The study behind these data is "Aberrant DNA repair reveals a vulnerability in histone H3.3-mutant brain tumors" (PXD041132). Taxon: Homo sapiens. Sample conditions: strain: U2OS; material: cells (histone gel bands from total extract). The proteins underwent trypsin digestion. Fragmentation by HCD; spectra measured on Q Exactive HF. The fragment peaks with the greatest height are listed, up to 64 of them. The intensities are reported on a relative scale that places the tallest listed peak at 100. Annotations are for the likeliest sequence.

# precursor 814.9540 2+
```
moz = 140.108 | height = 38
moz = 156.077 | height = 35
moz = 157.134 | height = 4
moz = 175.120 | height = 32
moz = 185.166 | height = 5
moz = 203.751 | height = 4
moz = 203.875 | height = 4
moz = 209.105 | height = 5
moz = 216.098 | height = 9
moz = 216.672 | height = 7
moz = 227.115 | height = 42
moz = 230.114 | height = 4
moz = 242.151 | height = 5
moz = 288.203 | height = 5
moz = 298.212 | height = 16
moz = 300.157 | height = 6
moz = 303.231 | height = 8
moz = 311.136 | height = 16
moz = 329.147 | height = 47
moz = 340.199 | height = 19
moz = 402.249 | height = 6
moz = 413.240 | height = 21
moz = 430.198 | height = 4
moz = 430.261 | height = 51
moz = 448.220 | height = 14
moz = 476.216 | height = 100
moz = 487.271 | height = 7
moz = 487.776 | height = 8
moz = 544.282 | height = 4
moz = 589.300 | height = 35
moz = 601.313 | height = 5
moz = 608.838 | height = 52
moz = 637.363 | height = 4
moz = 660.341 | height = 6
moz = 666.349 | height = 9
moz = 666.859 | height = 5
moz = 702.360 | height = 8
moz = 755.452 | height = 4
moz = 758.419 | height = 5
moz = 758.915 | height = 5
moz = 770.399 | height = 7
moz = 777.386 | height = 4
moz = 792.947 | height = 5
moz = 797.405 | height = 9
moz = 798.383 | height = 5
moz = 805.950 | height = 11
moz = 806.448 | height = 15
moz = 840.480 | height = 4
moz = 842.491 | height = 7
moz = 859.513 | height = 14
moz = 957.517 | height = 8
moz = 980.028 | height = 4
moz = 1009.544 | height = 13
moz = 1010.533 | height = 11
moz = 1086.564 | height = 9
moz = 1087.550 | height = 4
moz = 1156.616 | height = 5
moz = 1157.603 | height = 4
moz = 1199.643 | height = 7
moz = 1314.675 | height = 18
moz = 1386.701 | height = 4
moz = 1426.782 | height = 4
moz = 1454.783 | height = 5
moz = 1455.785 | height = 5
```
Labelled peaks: 608.838 = y10++, 430.261 = y7++, 175.120 = y1, 413.240 = b3, 1314.675 = y11-NH3, 298.212 = b2, 806.448 = precursor-NH3++, 859.513 = y7, 805.950 = precursor-H2O++, 666.349 = y11++, 1086.564 = y9-NH3, 487.776 = y8++, 957.517 = y8-NH3, 1199.643 = y10-NH3, 770.399 = b6, 842.491 = y7-NH3, 402.249 = y3, 758.915 = y12++ M+1, 1455.785 = b12 M+1, 758.419 = y12++, 1454.783 = b12, 288.203 = y2, 637.363 = b5-H2O, 755.452 = y6-NH3
ID: LK(prop)DLEDSTLRNIR
Probability correct: 90%
Other possibilities: n/a
Mods: propionylation on K2
Theoretical neutral mass: 1627.8893 Da
Mass error: +2.5 ppm
Explained intensity: 38%
Species: Homo sapiens
Observed mass: 1627.893 Da
Stretches of unproven order: L4-E5, S7-R10